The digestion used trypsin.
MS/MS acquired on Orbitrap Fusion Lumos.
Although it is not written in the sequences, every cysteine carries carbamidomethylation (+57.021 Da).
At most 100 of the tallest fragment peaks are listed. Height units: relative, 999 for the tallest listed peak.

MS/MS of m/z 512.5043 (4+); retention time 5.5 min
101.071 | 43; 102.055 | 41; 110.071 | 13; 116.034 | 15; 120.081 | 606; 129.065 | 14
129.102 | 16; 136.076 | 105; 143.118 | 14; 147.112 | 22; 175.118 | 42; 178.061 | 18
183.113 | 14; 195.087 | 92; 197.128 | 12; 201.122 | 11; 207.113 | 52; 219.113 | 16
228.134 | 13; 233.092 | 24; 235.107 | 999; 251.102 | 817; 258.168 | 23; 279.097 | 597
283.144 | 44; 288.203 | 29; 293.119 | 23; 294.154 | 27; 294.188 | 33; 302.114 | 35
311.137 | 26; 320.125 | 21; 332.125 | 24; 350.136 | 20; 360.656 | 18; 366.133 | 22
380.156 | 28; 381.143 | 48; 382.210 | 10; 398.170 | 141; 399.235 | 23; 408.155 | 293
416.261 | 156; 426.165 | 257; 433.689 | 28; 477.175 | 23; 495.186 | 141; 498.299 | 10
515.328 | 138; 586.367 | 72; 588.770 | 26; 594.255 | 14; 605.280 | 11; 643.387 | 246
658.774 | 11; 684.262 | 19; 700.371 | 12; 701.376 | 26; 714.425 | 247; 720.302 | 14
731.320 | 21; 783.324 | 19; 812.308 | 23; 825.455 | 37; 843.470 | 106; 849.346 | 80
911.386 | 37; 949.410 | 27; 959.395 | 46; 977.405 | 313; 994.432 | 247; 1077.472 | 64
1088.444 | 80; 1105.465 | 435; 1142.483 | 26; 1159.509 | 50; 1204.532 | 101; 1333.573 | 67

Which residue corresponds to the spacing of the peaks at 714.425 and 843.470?
The step is 129.045; glutamate (E) has residue mass 129.043 and matches it.

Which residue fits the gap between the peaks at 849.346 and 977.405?
The spacing comes out at 128.059. That corresponds to glutamine (Q), residue mass 128.059.

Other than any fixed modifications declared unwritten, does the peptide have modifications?
None to report.

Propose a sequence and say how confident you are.
GHVSSHDEQQVEAGAVQLR [0.99]

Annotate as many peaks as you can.
imm. Q at 101.071, imm. E at 102.055, imm. H at 110.071, y1 at 175.118, b2 at 195.087, internal GAV at 228.134, y4++ at 258.168, y2 at 288.203, b3 at 294.154, b7++ at 360.656, y3-NH3 at 399.235, y3 at 416.261, y4-NH3 at 498.299, y4 at 515.328, y5 at 586.367, b11-NH3++ at 594.255, b6 at 605.280, y6 at 643.387, b12-NH3++ at 658.774, y7 at 714.425, b7 at 720.302, b14++ at 731.320, y8-H2O at 825.455, y8 at 843.470, b8 at 849.346, a9 at 949.410, b9-H2O at 959.395, b9 at 977.405, a10 at 1077.472, b10-NH3 at 1088.444, b10 at 1105.465, b11 at 1204.532, b12 at 1333.573